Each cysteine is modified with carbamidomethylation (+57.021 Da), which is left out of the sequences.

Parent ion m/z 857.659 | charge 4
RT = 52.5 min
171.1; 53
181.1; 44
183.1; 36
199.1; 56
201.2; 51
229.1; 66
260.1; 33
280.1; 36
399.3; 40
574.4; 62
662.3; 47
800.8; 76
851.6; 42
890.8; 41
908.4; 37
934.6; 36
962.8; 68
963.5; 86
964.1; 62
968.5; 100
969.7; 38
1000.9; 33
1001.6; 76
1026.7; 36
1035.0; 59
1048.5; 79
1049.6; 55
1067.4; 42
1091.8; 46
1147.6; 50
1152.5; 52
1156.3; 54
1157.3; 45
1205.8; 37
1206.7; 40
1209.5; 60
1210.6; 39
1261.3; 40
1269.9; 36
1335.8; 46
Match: IDPTVTMMQVEEKPDVTYSDVGGCKEQIEK via the M+1 peak, 0.85
Modifications: only the fixed ones
Molecular formula: C145H236N36O53S3
Monoisotopic mass: 3425.6041 Da
Cleavages seen: 10 of 29
Protein: 26S proteasome regulatory subunit 7 (PSMC2, P35998)
Location: 157-186
Measured neutral mass: 3426.607 Da (M+1 peak)
Order taken from the database: I1-D2, P3-M7, E12-K13, P14-D20, C24-K30
Peak annotations: y7 at 934.6, y9 at 1048.5, y10 at 1147.6, y10(2+) at 574.4, y17(2+) at 962.8, y19(2+) at 1091.8, y20(2+) at 1156.3, y21(2+) at 1205.8, y22(2+) at 1269.9, y23(3+) at 890.8, b2 at 229.1, a2 at 201.2, y9 iso1 at 1049.6

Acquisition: Species: Homo sapiens. Proteins were cut into peptides with trypsin. Instrument used: Orbitrap Fusion Lumos. Fragmentation used: HCD. MS2 resolution: low (0.5 m/z tolerance).